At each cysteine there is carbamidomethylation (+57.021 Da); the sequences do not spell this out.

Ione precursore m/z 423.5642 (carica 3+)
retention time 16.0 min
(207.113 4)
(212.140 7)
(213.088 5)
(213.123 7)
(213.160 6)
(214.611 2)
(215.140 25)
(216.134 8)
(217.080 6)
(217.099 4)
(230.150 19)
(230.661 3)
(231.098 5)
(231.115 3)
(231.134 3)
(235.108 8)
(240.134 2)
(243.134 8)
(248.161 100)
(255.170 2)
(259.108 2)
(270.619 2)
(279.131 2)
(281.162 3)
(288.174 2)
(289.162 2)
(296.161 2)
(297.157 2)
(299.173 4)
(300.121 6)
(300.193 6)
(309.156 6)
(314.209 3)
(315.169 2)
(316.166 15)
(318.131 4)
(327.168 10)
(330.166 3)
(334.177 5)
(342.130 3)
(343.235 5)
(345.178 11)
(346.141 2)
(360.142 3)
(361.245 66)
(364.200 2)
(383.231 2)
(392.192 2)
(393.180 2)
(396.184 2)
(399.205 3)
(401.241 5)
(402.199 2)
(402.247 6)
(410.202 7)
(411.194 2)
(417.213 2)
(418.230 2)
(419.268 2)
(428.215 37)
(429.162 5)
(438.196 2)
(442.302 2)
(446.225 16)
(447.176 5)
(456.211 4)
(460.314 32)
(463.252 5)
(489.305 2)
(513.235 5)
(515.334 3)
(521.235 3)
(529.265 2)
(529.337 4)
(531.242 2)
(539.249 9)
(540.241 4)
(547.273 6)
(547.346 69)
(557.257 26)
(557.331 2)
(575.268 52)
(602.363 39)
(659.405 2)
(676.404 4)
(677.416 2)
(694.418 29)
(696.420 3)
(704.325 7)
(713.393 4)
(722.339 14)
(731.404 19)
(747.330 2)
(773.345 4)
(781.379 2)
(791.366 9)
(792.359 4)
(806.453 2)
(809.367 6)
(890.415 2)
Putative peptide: KSETEFSVITK
Chance of being right: 99%
Precursor error: +3.8 ppm
Bond coverage: 8 of 10
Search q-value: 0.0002
Protein: Apolipophorin isoform X1 (LOC113521068, A0A6J1X726)
Residues: 1241-1251
Precursor neutral mass: 1267.671 Da
Residues whose order the peaks leave open: K1-S2, T10-K11
Fragment matches:
mz,ion
248.161,y2
361.245,y3
460.314,y4
230.661,y4++
547.346,y5
694.418,y6
216.134,b2
345.178,b3
446.225,b4
575.268,b5
722.339,b6
809.367,b7
230.150,y2-H2O
231.134,y2-NH3
343.235,y3-H2O
442.302,y4-H2O
529.337,y5-H2O
676.404,y6-H2O
327.168,b3-H2O
428.215,b4-H2O
214.611,b4-H2O++
557.257,b5-H2O
279.131,b5-H2O++
704.325,b6-H2O
791.366,b7-H2O
396.184,b7-H2O++
418.230,a4
547.273,a5
781.379,a7
207.113,internal FS-CO
213.088,internal ET-H2O
213.160,internal VI
215.140,internal IT
217.099,internal FS-H2O
231.098,internal ET
235.108,internal FS
300.121,internal SET-H2O
300.193,internal SVI
314.209,internal VIT
316.166,internal FSV-H2O
318.131,internal SET
334.177,internal FSV
342.130,internal ETE-H2O
360.142,internal ETE
401.241,internal SVIT
447.176,internal SETE
Further peaks fit a co-eluting peptide: IESLINR, charge 2, m/z 422.75; its peaks: b2 243.134, y2 289.162, b3 330.166, y3 402.247, y4 515.334, y5 602.363, y6 731.404

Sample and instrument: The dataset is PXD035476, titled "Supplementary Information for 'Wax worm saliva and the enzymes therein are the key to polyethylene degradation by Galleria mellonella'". Sample species: Galleria mellonella. Sample conditions: material: saliva; time: larva; medium: beeswax. Peptides were produced with trypsin as the protease. Acquisition instrument: Q Exactive HF.